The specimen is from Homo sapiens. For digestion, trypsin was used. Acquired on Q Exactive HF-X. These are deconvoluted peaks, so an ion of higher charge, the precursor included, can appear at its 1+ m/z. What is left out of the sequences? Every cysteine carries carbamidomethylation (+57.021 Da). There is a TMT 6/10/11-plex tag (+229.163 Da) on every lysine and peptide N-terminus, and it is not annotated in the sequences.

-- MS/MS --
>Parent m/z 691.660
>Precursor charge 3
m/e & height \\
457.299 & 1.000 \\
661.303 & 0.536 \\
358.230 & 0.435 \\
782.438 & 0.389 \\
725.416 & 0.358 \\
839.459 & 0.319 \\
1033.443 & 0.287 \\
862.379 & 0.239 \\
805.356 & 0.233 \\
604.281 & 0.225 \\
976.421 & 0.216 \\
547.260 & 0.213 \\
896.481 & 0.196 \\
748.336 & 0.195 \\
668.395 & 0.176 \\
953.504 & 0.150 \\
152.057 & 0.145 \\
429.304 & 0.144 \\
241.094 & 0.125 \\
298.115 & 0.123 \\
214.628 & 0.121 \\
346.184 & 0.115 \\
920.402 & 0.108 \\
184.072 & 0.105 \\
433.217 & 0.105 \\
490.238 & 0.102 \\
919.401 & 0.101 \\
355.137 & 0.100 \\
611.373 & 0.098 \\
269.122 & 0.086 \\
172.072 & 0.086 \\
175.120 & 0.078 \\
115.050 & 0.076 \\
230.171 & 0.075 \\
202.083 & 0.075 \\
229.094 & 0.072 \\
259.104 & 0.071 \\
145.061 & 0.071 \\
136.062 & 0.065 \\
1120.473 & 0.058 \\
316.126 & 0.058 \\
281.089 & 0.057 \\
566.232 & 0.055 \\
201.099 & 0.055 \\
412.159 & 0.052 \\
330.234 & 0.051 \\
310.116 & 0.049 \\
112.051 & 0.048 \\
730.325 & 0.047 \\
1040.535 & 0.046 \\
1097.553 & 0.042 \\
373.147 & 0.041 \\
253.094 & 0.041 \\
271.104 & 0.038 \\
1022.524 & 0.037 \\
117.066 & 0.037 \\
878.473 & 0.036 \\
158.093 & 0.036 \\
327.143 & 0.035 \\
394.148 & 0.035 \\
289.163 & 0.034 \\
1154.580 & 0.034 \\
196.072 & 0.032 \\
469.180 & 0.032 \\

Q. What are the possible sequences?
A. QVPGGGGGGGSGGGGGSGGGGSGGGR, 99%

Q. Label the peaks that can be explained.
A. internal-GG 115.050, internal-GS-CO 117.066, internal-GS 145.061, y1-NH3 158.093, internal-GGG 172.072, y1 175.120, internal-GGS-H2O 184.072, internal-GGS 202.083, internal-GGGG 229.094, whole tag 230.171, internal-GGGS 259.104, y3 289.163, a1 330.234, y4 346.184, b1 358.230, a2 429.304, y5 433.217, b2 457.299, y6 490.238, y7 547.260, y8 604.281, b4 611.373, y9 661.303, b5 668.395, b6 725.416, y10-H2O 730.325, y10 748.336, b7 782.438, y11 805.356, b8 839.459, y12 862.379, b9-H2O 878.473, b9 896.481, y13 919.401, y13 isotope 920.402, b10 953.504, y14 976.421, b11-H2O 1022.524, y15 1033.443, b11 1040.535, b12 1097.553, y16 1120.473, b13 1154.580

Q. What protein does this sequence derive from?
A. Signal recognition particle subunit SRP68 (SRP68, Q9UHB9), residues 6 to 31.

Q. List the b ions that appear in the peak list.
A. b1, b2, b4, b5, b6, b7, b8, b9, b10, b11, b12 and b13.

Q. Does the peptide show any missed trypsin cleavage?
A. No, none.